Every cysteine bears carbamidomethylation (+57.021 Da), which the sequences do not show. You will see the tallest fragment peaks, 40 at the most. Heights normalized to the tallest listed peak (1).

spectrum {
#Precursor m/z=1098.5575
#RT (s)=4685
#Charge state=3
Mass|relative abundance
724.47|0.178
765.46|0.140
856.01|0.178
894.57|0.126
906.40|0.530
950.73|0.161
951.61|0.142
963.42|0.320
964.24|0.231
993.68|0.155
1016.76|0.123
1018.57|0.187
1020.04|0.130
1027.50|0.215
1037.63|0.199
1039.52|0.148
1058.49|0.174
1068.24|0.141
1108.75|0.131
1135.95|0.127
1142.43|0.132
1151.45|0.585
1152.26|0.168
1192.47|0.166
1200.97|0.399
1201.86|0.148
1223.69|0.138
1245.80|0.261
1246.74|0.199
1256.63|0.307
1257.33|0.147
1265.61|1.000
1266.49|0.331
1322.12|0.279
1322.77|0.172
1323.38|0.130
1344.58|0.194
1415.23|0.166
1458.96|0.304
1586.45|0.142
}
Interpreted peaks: 724.47 -> y6, 765.46 -> b6, 894.57 -> b7, 906.40 -> y16++, 950.73 -> y8, 963.42 -> y17++, 993.68 -> b8, 1027.50 -> y18++, 1037.63 -> y9, 1108.75 -> y10, 1151.45 -> y20++, 1200.97 -> y21++, 1223.69 -> b10-H2O, 1245.80 -> y11, 1246.74 -> y11 M+1, 1265.61 -> y22++, 1322.12 -> y23++, 1344.58 -> y12, 1415.23 -> y24++
Proposed peptide: ACFSWIEVTFQNPQLQVHASPEHVVITR, probability 99%
Modified residues: only the fixed ones | Elemental formula: C149H225N41O42S | Monoisotopic mass: 3292.6452 Da | Intensity explained: 59% | Backbone bonds with an ion: 14 of 27 | Neutral mass: 3292.651 Da | Residues whose order the peaks leave open: A1-S4, T9-F10, P13-Q16, P21-E22, H23-R28

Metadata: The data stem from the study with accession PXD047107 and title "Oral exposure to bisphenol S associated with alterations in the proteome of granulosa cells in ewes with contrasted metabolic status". The biological material was derived from Ovis aries. Sample details: strain: Ile-de-France; material: granulosa cells from preovulatory follicles; fraction: gel band 1. The proteins underwent trypsin digestion. Spectra were acquired on LTQ Orbitrap Velos. Fragment masses are of low resolution, good to about 0.5 m/z.